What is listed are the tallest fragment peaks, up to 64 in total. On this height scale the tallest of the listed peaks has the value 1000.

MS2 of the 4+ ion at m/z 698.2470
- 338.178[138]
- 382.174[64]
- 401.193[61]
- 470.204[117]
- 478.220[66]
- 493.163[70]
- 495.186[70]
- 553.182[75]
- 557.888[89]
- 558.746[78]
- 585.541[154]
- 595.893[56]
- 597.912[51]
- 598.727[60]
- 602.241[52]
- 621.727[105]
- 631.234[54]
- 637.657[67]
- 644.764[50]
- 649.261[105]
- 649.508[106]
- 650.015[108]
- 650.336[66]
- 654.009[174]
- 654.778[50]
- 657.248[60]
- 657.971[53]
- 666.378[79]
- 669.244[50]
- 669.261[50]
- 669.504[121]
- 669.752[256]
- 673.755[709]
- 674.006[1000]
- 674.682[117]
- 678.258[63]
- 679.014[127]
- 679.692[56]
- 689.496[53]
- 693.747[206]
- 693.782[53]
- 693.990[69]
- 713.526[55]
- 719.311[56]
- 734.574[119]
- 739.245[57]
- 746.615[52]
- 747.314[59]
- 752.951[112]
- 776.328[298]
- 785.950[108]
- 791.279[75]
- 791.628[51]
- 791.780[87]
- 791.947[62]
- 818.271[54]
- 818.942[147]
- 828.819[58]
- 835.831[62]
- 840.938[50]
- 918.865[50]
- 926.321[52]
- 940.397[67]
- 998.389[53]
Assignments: 338.18 = y2, 719.31 = y5, 776.33 = y6, 470.20 = y7^2+, 657.25 = y11^2+, 835.83 = y14^2+, 595.89 = y15^3+, 746.62 = y18^3+, 553.18 = b4, 739.25 = b11^2+, 493.16 = b11^3+, 818.27 = b20^3+, 621.73 = b10-H3PO4^2+, 791.28 = b13-H3PO4^2+, 673.76 = p-H3PO4^4+, 693.75 = p-H2O^4+, 693.99 = p-NH3^4+, 674.01 = p-H3PO4^4+ isotope, 791.78 = b13-H3PO4^2+ isotope
Likeliest peptide: RNS[Phospho]DRS[Phospho]EDGYHSDGDYGEHDYR (low) or RNS[Phospho]DRSEDGY[Phospho]HSDGDYGEHDYR (very low) or RNSDRS[Phospho]EDGY[Phospho]HSDGDYGEHDYR (very low)
Too few site-determining ions to place the modification firmly.
Protein match: RNA-binding protein 5 (RBM5, P52756) | Position in protein: 67-88 | Protein's organism: Homo sapiens | Observed mass: 2788.959 Da

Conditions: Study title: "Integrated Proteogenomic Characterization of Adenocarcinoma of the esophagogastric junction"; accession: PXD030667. The sample analysed here came from Homo sapiens. Proteins were digested with trypsin. Mass spectrometer: autoflex.